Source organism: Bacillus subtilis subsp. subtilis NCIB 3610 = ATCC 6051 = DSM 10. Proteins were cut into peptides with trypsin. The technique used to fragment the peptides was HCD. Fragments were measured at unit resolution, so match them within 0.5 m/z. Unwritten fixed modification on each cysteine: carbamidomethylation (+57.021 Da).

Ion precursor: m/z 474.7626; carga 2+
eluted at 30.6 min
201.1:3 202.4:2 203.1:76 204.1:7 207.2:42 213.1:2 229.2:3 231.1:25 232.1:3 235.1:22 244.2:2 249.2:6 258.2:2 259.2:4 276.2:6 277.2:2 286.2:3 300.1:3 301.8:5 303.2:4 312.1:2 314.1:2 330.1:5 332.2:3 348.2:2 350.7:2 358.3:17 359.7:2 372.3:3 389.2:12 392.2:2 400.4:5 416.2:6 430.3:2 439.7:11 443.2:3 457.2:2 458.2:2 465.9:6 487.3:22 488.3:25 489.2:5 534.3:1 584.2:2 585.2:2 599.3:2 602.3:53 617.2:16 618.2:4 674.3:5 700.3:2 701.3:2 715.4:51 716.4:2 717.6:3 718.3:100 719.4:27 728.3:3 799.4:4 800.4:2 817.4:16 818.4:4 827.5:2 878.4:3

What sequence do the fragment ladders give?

Precursor neutral mass is 947.511 Da (m/z 474.7626, charge state 2+).

y ladder (C-terminus first), start = water + proton (19.018):
y2 276.2: +257.2 = possibly A + W, or C(+57.02) + P, or E + K/Q, or R + T
y3 389.2: +113.0 = L/I
y4 488.3: +99.1 = V
y5 617.2: +128.9 = E
y6 718.3: +101.1 = T
y7 817.4: +99.1 = V
Subtract the last y ion from the whole peptide (MH+): 131.1 = M

b ions read from the N-terminal end; the starting point is a proton (1.007):
b2 231.1: +230.1 = possibly D + D, or E + T, or M + V
b3 332.2: +101.1 = T

These steps get as far as MVTEVL[gap 257.2], leaving the gaps open. I and L are not distinguished.

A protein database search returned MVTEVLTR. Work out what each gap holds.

The gap of 257.2 is TR, calculated 257.149.
The peptide's calculated mass is 947.511 Da.

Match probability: 0.99
Fragment assignments:
* 718.3 = y6
* 203.1 = a2
* 719.4 = y6+i
* 231.1 = b2
* 488.3 = y4
* 817.4 = y7
* 617.2 = y5
* 389.2 = y3
* 276.2 = y2
* 489.2 = y4+i
* 818.4 = y7+i
* 618.2 = y5+i
* 259.2 = y2-NH3
* 799.4 = y7-H2O
* 332.2 = b3
* 443.2 = b4-H2O
* 314.1 = b3-H2O
* 700.3 = y6-H2O
* 213.1 = b2-H2O
* 258.2 = y2-H2O
* 599.3 = y5-H2O